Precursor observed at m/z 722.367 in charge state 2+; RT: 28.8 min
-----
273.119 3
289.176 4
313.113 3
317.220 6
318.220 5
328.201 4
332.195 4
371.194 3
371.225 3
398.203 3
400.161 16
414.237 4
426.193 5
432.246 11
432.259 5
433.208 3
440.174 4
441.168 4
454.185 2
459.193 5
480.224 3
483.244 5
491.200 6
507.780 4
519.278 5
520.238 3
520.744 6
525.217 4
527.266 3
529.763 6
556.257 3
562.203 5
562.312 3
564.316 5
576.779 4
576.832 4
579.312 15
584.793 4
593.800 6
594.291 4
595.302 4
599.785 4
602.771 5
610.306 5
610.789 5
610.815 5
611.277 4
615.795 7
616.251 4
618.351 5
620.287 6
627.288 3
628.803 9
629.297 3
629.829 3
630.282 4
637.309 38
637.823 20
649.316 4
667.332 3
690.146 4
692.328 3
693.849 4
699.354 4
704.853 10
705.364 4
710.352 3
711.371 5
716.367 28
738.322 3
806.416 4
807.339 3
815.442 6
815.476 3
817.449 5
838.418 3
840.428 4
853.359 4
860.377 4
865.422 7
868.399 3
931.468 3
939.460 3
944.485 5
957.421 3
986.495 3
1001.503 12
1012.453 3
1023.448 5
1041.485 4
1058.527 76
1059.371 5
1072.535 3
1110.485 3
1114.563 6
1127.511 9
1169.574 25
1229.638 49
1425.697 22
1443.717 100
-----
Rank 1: GLSQGGEVHFN(deam)GIK
Reliability: near certain
Next best: none in contention
Mods: deamidation on N11 | Formula: C63H98N18O21 | Matched intensity: 54% | Protein match: ABC membrane transporter, periplasmic component (CCNA_02405, A0A0H3C9P7) | Protein positions: 50-63 | Species: Caulobacter vibrioides | Observed mass: 1442.719 Da | Order not fixed by the main ion series: G12-I13
Peaks accounted for:
* 273.119 = internal-SQG
* 317.220 = y3
* 400.161 = internal-HFN(deam)
* 414.237 = y4-H2O
* 426.193 = b5-NH3
* 432.246 = y4
* 433.208 = b9(2+)
* 529.763 = y10(2+)
* 579.312 = y5
* 584.793 = y11-H2O(2+)
* 593.800 = y11(2+)
* 611.277 = b7-H2O
* 628.803 = y12-NH3(2+)
* 629.297 = b7
* 637.309 = y12(2+)
* 649.316 = b13(2+)
* 693.849 = y13(2+)
* 699.354 = y6-NH3
* 710.352 = b8-H2O
* 716.367 = y6
* 815.442 = y7
* 865.422 = b9
* 944.485 = y8
* 1001.503 = y9
* 1041.485 = y10-NH3
* 1058.527 = y10
* 1110.485 = b11-NH3
* 1127.511 = b11
* 1169.574 = y11-NH3
* 1443.717 = parent

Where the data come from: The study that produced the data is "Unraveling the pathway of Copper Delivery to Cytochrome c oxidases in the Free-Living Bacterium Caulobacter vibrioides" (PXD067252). Sample organism: Caulobacter vibrioides NA1000. Experimental condition: strain: NA1000; material: whole cells. Peptides were produced with trypsin as the protease. The mass spectrometer was timsTOF Pro.